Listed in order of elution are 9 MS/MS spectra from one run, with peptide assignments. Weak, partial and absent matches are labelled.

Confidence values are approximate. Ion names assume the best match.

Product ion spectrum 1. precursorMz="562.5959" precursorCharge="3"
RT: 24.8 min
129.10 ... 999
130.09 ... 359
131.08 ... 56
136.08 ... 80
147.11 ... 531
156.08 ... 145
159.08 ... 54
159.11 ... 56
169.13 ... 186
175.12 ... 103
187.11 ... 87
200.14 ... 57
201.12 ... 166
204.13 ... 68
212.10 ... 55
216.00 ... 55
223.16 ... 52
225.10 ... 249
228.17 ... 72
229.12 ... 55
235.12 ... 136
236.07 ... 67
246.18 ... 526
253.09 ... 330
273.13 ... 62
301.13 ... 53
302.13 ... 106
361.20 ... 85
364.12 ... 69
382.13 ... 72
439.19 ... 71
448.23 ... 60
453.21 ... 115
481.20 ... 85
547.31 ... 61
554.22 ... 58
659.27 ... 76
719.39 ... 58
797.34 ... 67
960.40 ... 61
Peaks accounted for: y1 147.11 | y2 246.18 | y3 361.20 | y5 547.31 | b2 229.12 | b4 481.20 | y1-H2O 129.10 | y1-NH3 130.09 | y2-H2O 228.17 | a2 201.12 | a4 453.21 | internal SVD 302.13 | internal EDH-H2O 364.12 | internal EDH 382.13 | internal DHSV 439.19 | imm(Y) 136.08
Ranking:
1) VEDHYKDDHSVDVK - 90%
Modifications: none; Bonds covered: 6 of 13

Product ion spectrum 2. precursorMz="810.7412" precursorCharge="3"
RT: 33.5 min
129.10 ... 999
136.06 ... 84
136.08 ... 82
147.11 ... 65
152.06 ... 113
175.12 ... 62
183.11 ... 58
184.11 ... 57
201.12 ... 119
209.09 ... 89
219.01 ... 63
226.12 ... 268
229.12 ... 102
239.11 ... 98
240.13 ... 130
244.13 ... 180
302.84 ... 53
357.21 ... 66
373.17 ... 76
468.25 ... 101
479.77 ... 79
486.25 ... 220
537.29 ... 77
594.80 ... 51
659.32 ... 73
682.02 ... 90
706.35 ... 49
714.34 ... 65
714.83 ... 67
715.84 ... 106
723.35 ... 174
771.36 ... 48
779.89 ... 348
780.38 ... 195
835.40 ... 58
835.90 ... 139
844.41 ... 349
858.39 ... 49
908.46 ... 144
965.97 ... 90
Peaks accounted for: b3 357.21 | b4 486.25 | b14^2 723.35 | b15^2 779.89 | b16^2 844.41 | b2-H2O 240.13 | b4-H2O 468.25 | b14-H2O^2 714.34 | b14-NH3^2 714.83 | b16-H2O^2 835.40 | b16-NH3^2 835.90
Ranking:
1) KEVEAITASATENTLEPLPGM(ox)NV - 40%

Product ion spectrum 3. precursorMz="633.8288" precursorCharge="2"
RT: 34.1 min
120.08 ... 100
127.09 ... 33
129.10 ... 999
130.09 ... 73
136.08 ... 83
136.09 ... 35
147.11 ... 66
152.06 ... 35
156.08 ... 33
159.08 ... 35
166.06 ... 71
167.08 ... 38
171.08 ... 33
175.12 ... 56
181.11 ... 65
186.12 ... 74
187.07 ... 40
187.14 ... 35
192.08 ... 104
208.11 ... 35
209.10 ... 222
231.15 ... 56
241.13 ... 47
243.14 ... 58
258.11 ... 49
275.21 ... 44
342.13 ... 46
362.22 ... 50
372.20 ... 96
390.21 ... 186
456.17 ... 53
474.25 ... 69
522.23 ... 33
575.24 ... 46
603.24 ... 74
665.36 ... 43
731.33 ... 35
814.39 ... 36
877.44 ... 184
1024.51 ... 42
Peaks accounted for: y1 147.11 | y5 665.36 | y8 1024.51 | b2 243.14 | y1-H2O 129.10 | y1-NH3 130.09 | imm(Y) 136.08
Ranking:
1) KNLMDQYVQK - 50%

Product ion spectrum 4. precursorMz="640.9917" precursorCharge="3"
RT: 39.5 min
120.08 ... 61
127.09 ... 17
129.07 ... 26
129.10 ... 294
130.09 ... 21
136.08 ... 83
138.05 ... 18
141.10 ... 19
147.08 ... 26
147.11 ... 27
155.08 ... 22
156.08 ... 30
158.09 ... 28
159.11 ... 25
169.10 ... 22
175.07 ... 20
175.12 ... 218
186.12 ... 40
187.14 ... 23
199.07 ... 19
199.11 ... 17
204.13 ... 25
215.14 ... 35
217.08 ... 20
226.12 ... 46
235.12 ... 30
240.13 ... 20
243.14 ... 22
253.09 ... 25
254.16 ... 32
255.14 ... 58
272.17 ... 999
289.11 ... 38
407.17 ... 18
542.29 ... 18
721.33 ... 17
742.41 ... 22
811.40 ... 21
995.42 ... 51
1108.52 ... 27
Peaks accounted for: y1 175.12 | y2 272.17 | y6 742.41 | b2 175.07 | b3 289.11 | b10 995.42 | y1-NH3 158.09 | y2-H2O 254.16 | y2-NH3 255.14 | a2 147.08 | internal GP-CO 127.09 | internal GP 155.08 | internal PH 235.12 | internal NK 243.14 | internal HD 253.09 | internal GPHD 407.17
Ranking:
1) SSNVGPHDSNIANKLDPR - 80%

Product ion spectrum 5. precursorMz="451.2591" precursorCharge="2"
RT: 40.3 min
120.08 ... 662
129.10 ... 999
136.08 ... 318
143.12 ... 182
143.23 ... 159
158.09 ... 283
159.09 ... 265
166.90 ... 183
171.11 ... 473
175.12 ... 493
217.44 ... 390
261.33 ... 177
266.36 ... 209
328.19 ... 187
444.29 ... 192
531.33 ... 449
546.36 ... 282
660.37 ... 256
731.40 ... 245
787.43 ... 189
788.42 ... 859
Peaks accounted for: y1 175.12 | y4 444.29 | y5 531.33 | y6 660.37 | y7 731.40 | y8 788.42 | b2 171.11 | y1-NH3 158.09 | y3-NH3 328.19 | a2 143.12
Ranking:
1) IGAESVLGR - 98%
Modifications: none; Bonds covered: 6 of 8

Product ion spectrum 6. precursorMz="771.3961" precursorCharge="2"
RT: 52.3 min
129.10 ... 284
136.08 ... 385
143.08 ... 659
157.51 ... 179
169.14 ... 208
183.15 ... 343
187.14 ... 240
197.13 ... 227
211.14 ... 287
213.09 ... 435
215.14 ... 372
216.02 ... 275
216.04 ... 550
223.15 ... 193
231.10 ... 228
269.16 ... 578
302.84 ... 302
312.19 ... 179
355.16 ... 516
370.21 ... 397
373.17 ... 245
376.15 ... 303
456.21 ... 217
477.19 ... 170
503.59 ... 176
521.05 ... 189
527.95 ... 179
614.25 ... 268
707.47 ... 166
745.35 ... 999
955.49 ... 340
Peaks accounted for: y2 269.16 | y3 370.21 | y6 745.35 | y8 955.49 | b2 143.08 | b4 373.17 | b4-H2O 355.16 | internal PI-CO 183.15 | internal TI-CO 187.14 | internal TI-H2O 197.13 | internal PI 211.14 | internal ET-H2O 213.09 | internal TI 215.14 | internal ET 231.10 | internal ITP 312.19 | internal PYD 376.15 | internal PYDTH 614.25 | imm(Y) 136.08
Ranking:
1) AAETITPIPYDTHI - 90%
Modifications: none; Bonds covered: 6 of 13

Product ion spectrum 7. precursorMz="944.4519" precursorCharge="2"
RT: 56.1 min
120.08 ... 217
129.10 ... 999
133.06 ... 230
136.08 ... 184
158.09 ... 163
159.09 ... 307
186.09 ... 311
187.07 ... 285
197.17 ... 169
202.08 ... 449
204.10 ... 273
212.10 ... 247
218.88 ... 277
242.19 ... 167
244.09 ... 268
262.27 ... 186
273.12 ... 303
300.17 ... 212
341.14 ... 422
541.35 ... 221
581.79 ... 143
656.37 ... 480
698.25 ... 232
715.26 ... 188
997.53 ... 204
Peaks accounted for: y1 133.06 | y2 204.10 | b2 242.19 | b4 541.35 | b5 656.37 | y2-H2O 186.09 | y2-NH3 187.07 | internal SNA 273.12 | internal PNE 341.14 | imm(W) 159.09
Ranking:
1) KIWLDPNEMNEISNAN - 90%
Modifications: none; Bonds covered: 5 of 15

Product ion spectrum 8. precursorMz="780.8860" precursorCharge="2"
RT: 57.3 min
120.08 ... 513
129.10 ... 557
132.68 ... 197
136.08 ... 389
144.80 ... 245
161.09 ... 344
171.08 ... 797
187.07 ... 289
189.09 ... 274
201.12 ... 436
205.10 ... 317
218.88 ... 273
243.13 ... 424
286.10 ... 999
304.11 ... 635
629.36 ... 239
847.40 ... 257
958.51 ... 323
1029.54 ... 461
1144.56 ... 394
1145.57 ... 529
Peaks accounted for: y8 958.51 | y9 1029.54 | y10 1144.56 | b2 189.09 | b3 304.11 | y2-H2O 243.13 | b2-H2O 171.08 | b3-H2O 286.10 | a2 161.09 | internal DA 187.07 | internal FG 205.10 | imm(F) 120.08 | y10 13C 1145.57
Ranking:
1) STDLDASRHLFGEL - 90%
Modifications: none; Bonds covered: 5 of 13

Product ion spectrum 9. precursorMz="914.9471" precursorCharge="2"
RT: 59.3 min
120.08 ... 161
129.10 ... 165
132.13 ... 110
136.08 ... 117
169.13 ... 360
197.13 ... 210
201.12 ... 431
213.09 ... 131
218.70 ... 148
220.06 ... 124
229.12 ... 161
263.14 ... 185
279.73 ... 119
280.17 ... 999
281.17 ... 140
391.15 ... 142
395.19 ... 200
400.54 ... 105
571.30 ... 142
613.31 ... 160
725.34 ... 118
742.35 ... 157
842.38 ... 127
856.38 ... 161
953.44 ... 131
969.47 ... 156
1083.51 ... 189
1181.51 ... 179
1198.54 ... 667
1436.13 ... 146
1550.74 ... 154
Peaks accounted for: y2 263.14 | b2 229.12 | b6 742.35 | b7 856.38 | b8 969.47 | b9 1083.51 | b10 1198.54 | b10-NH3 1181.51 | a2 201.12 | imm(F) 120.08
Ranking:
1) DIQFHTNLNDPVTAIM - 90%
Modifications: none; Bonds covered: 7 of 15

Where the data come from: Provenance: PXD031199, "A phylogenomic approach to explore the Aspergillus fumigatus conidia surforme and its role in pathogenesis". Sample details: material: conidial surface peptides (trypsin shaving); medium: potato dextrose agar. Digestion of the proteins employed trypsin. The data come from Q Exactive HF.